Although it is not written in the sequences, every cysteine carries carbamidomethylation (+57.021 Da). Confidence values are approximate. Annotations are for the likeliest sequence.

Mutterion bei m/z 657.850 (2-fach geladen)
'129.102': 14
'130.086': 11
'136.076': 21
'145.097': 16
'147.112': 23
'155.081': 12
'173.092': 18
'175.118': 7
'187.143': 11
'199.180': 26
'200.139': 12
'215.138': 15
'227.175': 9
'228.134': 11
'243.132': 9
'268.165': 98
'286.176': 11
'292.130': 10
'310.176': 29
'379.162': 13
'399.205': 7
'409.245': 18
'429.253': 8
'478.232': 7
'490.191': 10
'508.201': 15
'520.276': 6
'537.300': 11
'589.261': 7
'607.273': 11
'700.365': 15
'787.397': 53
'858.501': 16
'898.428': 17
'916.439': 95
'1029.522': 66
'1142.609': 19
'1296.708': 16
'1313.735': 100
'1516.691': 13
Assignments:
- y1, 147.112
- y2, 310.176
- y3, 409.245
- y4, 537.300
- y5, 700.365
- y6, 787.397
- y7, 916.439
- y8, 1029.522
- y9, 1142.609
- b2, 173.092
- b3, 286.176
- y1-H2O, 129.102
- y1-NH3, 130.086
- y4-NH3, 520.276
- y7-H2O, 898.428
- b2-H2O, 155.081
- b3-H2O, 268.165
- a2, 145.097
- TL-CO internal, 187.143
- LL-CO internal, 199.180
- QV-CO internal, 200.139
- TL internal, 215.138
- LL internal, 227.175
- QV internal, 228.134
- LE internal, 243.132
- YQ internal, 292.130
- SYQ internal, 379.162
- SYQV internal, 478.232
- ESYQ internal, 508.201
- immonium Y, 136.076
Putative peptide: ATLLESYQVYK
Est. probability: 0.99
Modifications: none; Molecular formula: C61H95N13O19; Calculated mass: 1313.6867 Da; Backbone bonds with an ion: 9 of 10; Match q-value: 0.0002

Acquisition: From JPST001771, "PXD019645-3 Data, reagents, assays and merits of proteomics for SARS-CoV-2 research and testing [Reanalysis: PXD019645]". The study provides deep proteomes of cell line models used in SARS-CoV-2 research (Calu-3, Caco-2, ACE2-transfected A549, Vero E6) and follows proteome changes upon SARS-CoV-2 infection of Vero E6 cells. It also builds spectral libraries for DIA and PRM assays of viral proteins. Peptides were produced with trypsin as the protease. Acquisition instrument: Orbitrap Fusion Lumos.